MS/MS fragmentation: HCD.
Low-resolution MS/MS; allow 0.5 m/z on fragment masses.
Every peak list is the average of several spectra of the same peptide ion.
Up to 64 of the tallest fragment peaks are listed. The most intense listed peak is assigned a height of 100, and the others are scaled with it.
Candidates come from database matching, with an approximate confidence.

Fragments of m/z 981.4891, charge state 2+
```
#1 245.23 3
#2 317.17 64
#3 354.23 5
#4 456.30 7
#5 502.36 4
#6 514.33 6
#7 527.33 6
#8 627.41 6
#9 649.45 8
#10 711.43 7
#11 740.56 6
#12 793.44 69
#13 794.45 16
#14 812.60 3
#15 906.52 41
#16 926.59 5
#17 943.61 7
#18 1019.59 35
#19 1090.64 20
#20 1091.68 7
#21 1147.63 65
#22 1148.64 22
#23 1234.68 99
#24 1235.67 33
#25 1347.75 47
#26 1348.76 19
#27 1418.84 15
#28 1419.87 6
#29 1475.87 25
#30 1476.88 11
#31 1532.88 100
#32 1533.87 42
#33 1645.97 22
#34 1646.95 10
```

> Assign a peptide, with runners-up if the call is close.
  NAMIGGALSGALISGASNSDR - 99%

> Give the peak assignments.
[(649.45, "y6"), (793.44, "y8"), (906.52, "y9"), (1019.59, "y10"), (1090.64, "y11"), (1147.63, "y12"), (1234.68, "y13"), (1347.75, "y14"), (1418.84, "y15"), (1475.87, "y16"), (1532.88, "y17"), (1645.97, "y18"), (317.17, "b3"), (943.61, "b11"), (527.33, "b6-NH3"), (711.43, "b8-NH3"), (926.59, "b11-NH3"), (794.45, "y8 iso1"), (1091.68, "y11 iso1"), (1148.64, "y12 iso1"), (1235.67, "y13 iso1"), (1348.76, "y14 iso1"), (1419.87, "y15 iso1"), (1476.88, "y16 iso1"), (1533.87, "y17 iso1"), (1646.95, "y18 iso1")]

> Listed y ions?
y6, y8, y9, y10, y11, y12, y13, y14, y15, y16, y17 and y18.

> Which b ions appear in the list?
b3 and b11.

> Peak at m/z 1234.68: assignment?
mz=1234.68; ion=y13; description=the last 13 residues (SGALISGASNSDR), charge 1+

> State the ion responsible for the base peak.
m/z 1532.88 corresponds to y17, i.e. the last 17 residues (GGALSGALISGASNSDR), charge 1+.